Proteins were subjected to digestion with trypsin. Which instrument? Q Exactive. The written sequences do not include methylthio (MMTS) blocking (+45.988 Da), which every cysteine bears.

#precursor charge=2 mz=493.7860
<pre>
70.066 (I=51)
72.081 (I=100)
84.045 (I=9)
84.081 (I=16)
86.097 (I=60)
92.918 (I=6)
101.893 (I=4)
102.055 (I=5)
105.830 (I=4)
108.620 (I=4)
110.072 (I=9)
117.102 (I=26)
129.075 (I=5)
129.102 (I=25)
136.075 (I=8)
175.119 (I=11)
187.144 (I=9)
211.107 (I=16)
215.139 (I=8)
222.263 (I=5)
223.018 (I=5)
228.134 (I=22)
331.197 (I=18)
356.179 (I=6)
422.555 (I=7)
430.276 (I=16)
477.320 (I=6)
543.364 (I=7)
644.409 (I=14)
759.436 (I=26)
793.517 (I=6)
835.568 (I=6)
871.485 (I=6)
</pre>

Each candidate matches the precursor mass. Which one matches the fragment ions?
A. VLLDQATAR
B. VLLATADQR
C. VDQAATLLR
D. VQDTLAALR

Result: D, VQDTLAALR. Matches (b and y ions) = 1 for A, 1 for B, 2 for C and 6 for D.

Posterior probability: 99%
What each peak is: [(72.081, "imm V"), (84.045, "imm Q-17"), (86.097, "imm L/I"), (175.119, "y1"), (187.144, "TL-28 internal"), (211.107, "b2-17"), (215.139, "TL internal"), (228.134, "b2"), (430.276, "y4"), (543.364, "y5"), (644.409, "y6"), (759.436, "y7")]